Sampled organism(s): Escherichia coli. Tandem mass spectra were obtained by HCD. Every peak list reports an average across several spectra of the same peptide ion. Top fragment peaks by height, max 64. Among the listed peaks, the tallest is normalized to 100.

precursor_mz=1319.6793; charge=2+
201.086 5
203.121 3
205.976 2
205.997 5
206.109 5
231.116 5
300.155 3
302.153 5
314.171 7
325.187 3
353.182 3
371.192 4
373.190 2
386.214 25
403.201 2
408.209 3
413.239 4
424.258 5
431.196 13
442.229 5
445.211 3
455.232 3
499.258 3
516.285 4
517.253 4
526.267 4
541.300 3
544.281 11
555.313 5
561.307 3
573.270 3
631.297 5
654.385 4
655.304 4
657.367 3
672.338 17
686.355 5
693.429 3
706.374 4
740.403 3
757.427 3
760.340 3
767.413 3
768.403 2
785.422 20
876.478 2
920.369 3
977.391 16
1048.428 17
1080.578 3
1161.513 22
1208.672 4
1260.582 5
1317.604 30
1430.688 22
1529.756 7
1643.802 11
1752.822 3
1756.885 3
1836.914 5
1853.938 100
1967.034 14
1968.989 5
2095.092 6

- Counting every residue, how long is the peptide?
  Residues: 25.

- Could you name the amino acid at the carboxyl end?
  Arginine [R].

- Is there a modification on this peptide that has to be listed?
  The answer is yes: carbamidomethylation on C18.

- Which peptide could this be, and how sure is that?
  MVAELQLPINVIGVLAGC(cam)ENMPGGR - 99%

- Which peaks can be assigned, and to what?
  386.214 -> y4; 517.253 -> y5; 631.297 -> y6; 760.340 -> y7; 920.369 -> y8; 977.391 -> y9; 1048.428 -> y10; 1161.513 -> y11; 1260.582 -> y12; 1317.604 -> y13; 1430.688 -> y14; 1529.756 -> y15; 1643.802 -> y16; 1756.885 -> y17; 1853.938 -> y18; 1967.034 -> y19; 2095.092 -> y20; 231.116 -> b2; 302.153 -> b3; 431.196 -> b4; 544.281 -> b5; 672.338 -> b6; 785.422 -> b7; 1208.672 -> b11; 1836.914 -> y18-NH3; 526.267 -> b5-H2O; 767.413 -> b7-H2O; 768.403 -> b7-NH3; 203.121 -> a2; 403.201 -> a4; 516.285 -> a5; 757.427 -> a7; 201.086 -> int(AE); 300.155 -> int(VAE); 314.171 -> int(AEL); 325.187 -> int(PIN); 353.182 -> int(ELQ-H2O); 371.192 -> int(ELQ); 413.239 -> int(VAEL); 424.258 -> int(PINV); 442.229 -> int(AELQ)

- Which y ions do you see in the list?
  y4, y5, y6, y7, y8, y9, y10, y11, y12, y13, y14, y15, y16, y17, y18, y19 and y20.

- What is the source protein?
  Cytosol aminopeptidase (pepA, P68767), residues 306 to 330.

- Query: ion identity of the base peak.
  Ion: y18. m/z: 1853.938. Corresponds to the last 18 residues (PINVIGVLAGCENMPGGR), charge 1+.

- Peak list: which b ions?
  b2, b3, b4, b5, b6, b7 and b11.